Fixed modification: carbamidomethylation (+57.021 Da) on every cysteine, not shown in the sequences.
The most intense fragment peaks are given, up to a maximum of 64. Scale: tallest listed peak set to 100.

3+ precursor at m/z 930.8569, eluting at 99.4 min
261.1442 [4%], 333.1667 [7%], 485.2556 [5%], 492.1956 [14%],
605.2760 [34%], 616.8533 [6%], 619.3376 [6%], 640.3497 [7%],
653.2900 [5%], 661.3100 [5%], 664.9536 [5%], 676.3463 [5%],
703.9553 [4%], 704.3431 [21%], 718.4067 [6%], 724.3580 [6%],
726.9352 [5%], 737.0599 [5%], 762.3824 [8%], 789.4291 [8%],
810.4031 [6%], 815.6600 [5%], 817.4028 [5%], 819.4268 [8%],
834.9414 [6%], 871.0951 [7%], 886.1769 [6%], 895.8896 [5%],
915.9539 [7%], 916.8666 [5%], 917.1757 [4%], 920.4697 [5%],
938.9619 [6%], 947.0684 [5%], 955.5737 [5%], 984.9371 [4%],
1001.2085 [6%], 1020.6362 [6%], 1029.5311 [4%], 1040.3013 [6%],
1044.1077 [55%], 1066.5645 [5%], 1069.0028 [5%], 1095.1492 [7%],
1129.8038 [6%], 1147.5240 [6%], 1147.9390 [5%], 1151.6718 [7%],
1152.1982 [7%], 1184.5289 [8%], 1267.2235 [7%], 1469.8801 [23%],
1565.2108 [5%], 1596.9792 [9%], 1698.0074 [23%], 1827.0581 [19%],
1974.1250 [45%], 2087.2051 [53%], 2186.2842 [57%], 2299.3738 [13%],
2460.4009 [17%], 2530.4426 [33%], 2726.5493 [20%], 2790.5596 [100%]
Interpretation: M(+15.99)LACIVLFETKPPM(+15.99)GLVITLASILK - 0.90
Molecular formula: C128H220N28O34S3; Matched intensity: 60%; Backbone bonds with an ion: 8 of 24; Neutral mass: 2789.549 Da; Residues the ladder does not order: M1-L2, A3-C4, K11-K25
Assignments: y15 (1596.98), y16 (1698.01), y17 (1827.06), y18 (1974.13), y19 (2087.21), y19 2+ (1044.11), y20 (2186.28), y21 (2299.37), y23 (2530.44), b4 (492.20), b5 (605.28), b6 (704.34), b6-CH4SO (640.35), a6 (676.35), precursor (2790.56)

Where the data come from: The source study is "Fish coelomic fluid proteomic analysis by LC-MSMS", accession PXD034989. Proteolytic enzyme: trypsin. The instrument in this experiment was timsTOF Pro.